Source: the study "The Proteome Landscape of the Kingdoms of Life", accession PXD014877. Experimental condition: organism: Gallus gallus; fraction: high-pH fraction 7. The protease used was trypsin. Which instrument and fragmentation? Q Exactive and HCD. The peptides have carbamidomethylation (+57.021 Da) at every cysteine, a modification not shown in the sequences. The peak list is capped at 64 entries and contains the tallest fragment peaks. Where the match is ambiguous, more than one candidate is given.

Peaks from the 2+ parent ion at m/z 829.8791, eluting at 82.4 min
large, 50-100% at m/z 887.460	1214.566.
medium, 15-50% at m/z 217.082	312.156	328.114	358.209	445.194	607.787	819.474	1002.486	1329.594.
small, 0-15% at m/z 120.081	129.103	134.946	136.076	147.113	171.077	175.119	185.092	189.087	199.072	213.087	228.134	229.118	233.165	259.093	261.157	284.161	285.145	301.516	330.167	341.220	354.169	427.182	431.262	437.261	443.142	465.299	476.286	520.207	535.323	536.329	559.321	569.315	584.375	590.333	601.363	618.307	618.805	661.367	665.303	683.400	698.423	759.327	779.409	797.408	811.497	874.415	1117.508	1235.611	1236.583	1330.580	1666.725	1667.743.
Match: DTLDPDDPEANSTIR
Chance of being right: 99%
Could also be: nothing close
Modified residues: none | Molecular formula: C67H107N19O30 | Precursor mass error: +0.3 ppm | Cleavages seen: 10 of 14 | Protein: Pre-mRNA-processing factor 39 (FAM179B, A0A3Q2U6Y4) | Location: 187-201 | Taxon: Gallus gallus | Observed mass: 1657.744 Da
Annotated peaks: 175.119 y1, 185.092 internal DP-28, 189.087 a2, 199.072 b2-18, 213.087 internal DP, 217.082 b2, 229.118 internal LD, 312.156 b3-18, 328.114 internal DPD, 330.167 b3, 427.182 b4-18, 443.142 internal DPDD, 445.194 b4, 476.286 y4, 590.333 y5, 607.787 y11^2+, 661.367 y6, 665.303 y12^2+, 887.460 y8, 1002.486 y9, 1117.508 y10, 1214.566 y11, 1329.594 y12